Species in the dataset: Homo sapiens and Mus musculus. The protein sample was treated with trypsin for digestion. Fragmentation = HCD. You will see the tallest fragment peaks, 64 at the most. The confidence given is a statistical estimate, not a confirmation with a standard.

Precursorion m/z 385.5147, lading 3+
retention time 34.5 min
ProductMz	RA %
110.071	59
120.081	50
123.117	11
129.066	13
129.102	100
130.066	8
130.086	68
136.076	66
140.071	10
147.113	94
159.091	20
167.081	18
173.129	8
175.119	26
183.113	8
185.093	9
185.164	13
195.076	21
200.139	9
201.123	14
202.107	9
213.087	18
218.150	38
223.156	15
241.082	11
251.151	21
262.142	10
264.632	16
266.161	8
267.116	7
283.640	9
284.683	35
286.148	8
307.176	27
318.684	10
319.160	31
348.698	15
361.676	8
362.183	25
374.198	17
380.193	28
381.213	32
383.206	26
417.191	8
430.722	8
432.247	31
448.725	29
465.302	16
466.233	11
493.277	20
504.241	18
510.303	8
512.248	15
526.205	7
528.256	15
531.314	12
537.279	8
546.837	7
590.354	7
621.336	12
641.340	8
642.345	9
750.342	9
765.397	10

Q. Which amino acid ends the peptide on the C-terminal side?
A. Lysine, i.e. K.

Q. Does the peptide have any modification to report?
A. No modifications to list.

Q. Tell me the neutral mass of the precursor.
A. 1153.522 Da, which is the difference m/z − 1.00728 multiplied by 3.

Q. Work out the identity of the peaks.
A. y1 +K (147.113) | y4^2+ +RFW (318.684) | y5 +E (765.397) | y5^2+ (383.206) | y6^2+ +M (448.725) | y1-H2O (129.102) | y1-NH3 (130.086) | y5-H2O^2+ (374.198) | y7-H2O^2+ (504.241) | b2-H2O (241.082) | MER internal (417.191) | imm(F) (120.081) | imm(W) (159.091)

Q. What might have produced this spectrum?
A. EEMERFWK (99%)
Another precursor seems to contribute: HIEIQVLGDK, 3+, precursor 384.55. Ions: b2 (251.151) | y2 (262.142) | y3 (319.160) | b3 (380.193) | y4 (432.247) | b4 (493.277) | y5 (531.314) | b5 (621.336)